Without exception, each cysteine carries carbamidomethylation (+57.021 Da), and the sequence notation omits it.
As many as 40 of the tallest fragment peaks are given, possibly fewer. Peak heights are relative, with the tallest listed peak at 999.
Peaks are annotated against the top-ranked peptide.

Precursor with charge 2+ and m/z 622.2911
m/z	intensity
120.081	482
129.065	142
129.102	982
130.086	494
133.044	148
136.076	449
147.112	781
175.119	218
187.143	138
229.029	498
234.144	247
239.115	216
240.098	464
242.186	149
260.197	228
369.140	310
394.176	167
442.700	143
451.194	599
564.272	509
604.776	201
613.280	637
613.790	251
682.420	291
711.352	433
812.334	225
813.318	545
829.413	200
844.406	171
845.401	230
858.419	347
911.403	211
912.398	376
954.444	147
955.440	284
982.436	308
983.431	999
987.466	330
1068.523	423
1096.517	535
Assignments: y1+ at 147.112 | y2+ at 234.144 | y3+ at 394.176 | y4+ at 451.194 | y5+ at 564.272 | y6+ at 711.352 | y7+ at 858.419 | y8+ at 987.466 | y1-H2O+ at 129.102 | y1-NH3+ at 130.086 | b2-H2O+ at 239.115 | b2-NH3+ at 240.098 | b3-NH3+ at 369.140 | precursor-H2O++ at 613.280 | precursor-NH3++ at 613.790 | imm. F at 120.081 | imm. C(cam) at 133.044
ID: QQEFFLGCSK [99%]
Formula: C55H82N14O17S
Mass error: -2.1 ppm
Intensity explained: 51%
Backbone bonds with an ion: 8 of 9
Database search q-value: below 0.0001
Protein: Neuron navigator 1 (NAV1, Q8NEY1)
Residues: 1439-1448
Observed mass: 1242.568 Da

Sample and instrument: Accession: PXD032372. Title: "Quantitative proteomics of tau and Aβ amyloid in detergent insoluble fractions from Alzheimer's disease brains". Sample from Homo sapiens. The sample: material: frontal cortex; clinical group: Alzheimer's disease. The protease used was trypsin. The fragmentation method was HCD, and the measurements were made on Orbitrap Eclipse.